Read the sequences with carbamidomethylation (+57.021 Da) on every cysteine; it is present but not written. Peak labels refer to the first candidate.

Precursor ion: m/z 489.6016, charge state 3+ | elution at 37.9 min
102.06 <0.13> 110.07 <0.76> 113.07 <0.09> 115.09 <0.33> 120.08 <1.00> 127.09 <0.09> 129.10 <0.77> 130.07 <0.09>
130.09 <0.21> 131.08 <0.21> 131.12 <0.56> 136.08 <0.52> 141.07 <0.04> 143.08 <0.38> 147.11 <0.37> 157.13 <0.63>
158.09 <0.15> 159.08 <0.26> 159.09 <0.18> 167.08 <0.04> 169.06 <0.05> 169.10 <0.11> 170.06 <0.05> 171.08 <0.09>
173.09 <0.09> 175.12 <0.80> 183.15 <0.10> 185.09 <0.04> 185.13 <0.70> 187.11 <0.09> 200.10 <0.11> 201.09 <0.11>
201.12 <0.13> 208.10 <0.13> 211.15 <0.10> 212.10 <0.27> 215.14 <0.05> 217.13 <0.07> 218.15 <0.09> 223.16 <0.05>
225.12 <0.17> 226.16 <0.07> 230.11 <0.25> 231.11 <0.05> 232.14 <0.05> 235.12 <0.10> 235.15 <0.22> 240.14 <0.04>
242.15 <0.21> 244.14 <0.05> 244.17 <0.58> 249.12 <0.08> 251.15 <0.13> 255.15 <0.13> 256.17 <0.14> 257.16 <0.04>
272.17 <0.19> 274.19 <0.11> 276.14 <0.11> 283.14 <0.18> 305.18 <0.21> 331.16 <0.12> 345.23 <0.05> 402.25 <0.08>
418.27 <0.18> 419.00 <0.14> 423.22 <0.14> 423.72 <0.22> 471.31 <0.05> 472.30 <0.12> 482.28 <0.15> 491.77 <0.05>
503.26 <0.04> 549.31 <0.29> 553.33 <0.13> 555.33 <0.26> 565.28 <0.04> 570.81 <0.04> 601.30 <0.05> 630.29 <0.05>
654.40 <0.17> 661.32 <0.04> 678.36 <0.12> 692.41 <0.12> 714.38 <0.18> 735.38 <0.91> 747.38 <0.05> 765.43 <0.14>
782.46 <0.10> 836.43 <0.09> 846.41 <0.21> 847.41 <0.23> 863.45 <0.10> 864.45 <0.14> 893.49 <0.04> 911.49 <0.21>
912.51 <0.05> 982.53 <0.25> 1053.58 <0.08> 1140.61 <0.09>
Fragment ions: y1-18 129.10; immonium H 110.07; b2 185.13; a2 157.13; y1 147.11; internal-AAS-18 212.10; y5 555.33; y9 982.53; internal-AAS 230.11; y8 911.49; y3 305.18; y1-17 130.09; y4 418.27; y6 654.40; y7-17 765.43; b3 256.17; y2-17 201.12; immonium E 102.06; y7 782.46; y2 218.15; y11 1140.61; y10 1053.58; y9(2+) 491.77; y11(2+) 570.81; y8-18 893.49
Call: LAAASAAEQVHLSAK
Chance of being right: 0.99
Modifications: none
Molecular formula: C63H107N19O21
Monoisotopic mass: 1465.7889 Da
Precursor mass error: -4.0 ppm
Explained intensity: 34%
Observed mass: 1465.783 Da
Order not shown by the fragments: L1-A2

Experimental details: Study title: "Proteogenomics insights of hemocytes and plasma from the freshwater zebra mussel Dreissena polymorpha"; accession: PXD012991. Organism: Dreissena polymorpha. Protease for the digest: trypsin. Recorded on Q Exactive.